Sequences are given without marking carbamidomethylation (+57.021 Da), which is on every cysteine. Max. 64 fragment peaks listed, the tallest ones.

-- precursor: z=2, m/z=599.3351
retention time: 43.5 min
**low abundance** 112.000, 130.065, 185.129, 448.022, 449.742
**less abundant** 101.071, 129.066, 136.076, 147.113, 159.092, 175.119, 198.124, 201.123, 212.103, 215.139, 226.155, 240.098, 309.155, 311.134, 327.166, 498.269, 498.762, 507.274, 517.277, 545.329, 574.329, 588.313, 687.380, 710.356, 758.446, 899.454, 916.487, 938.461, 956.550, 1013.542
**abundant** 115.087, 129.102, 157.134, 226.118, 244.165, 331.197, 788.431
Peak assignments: imm. Q (101.071), y1-H2O+ (129.102), y1+ (147.113), a2+ (157.134), imm. W (159.092), b2+ (185.129), internal-PQ-CO (198.124), internal-TV (201.123), internal-PQ (226.118), y2-H2O+ (226.155), y2+ (244.165), internal-PQT-H2O (309.155), internal-PQT (327.166), y3+ (331.197), y8-H2O++ (449.742), y9-H2O++ (498.269), y9-NH3++ (498.762), y9++ (507.274), y4+ (517.277), y5+ (588.313), y6+ (687.380), y7+ (788.431), y8-NH3+ (899.454), y8+ (916.487), y9+ (1013.542)
Putative peptide: AIPQTVAWSPK
Reliability: high
Runners-up: none
Modified residues: none
Calculated monoisotopic mass: 1196.6554 Da
Precursor mass error: +0.2 ppm
Precursor neutral mass: 1196.656 Da
Peptide ends: one end was not made by the enzyme
Residues whose order the peaks leave open: A1-I2

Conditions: Source species: Synechococcus elongatus PCC 7942 = FACHB-805. Recorded for this sample: strain: PCC 7942; material: isolated thylakoid membranes; genotype: wild type; medium: BG11; treatment: growth light (40 µmol photons m-2 s-1); time: 14 days. The digesting enzyme was trypsin. Mass spectrometer used: Q Exactive.